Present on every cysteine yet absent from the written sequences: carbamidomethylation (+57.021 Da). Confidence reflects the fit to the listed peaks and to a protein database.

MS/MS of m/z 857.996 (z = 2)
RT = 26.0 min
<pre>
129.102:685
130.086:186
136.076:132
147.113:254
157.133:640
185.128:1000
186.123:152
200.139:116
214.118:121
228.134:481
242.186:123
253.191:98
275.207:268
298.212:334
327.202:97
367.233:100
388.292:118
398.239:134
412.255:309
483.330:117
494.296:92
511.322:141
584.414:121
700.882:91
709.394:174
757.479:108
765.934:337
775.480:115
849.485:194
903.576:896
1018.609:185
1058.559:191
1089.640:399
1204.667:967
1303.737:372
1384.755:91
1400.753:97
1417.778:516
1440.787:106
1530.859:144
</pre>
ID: ALLNVDADYRPVLKK 99%
PTMs: none
Formula: C78H131N21O22
Calculated mass: 1713.9778 Da
Intensity explained: 92%
Cleavages seen: 11 of 14
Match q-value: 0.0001
Protein match: Small ribosomal subunit protein uS9 (rpsI, C7G8L2)
Location: 86-100
Protein's organism: Roseburia intestinalis
Order not shown by the fragments: A1-L2, Y9-R10, P11-V12
Explained peaks:
129.102 y1-H2O
130.086 y1-NH3
136.076 immonium Y
147.113 y1
157.133 a2
185.128 b2
186.123 NV-CO internal
200.139 LN-CO internal
214.118 NV internal
228.134 LN internal
242.186 LK internal
275.207 y2
298.212 b3
327.202 LNV internal
388.292 y3
412.255 b4
483.330 a5
494.296 b5-NH3
511.322 b5
584.414 y5
700.882 y12-NH3²⁺
709.394 y12²⁺
765.934 y13²⁺
849.485 precursor-NH3²⁺
903.576 y7
1018.609 y8
1089.640 y9
1204.667 y10
1303.737 y11
1400.753 y12-NH3
1417.778 y12
1440.787 b13
1530.859 y13

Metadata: The sample material stems from Roseburia intestinalis L1-82. Sample details: strain: L1-82; genome: PRJNA30005; medium: YCFA with 0.5% glucose; time: mid-exponential phase. The enzyme used for digestion was trypsin. Mass spectrometer: Q Exactive. Fragmentation method: HCD.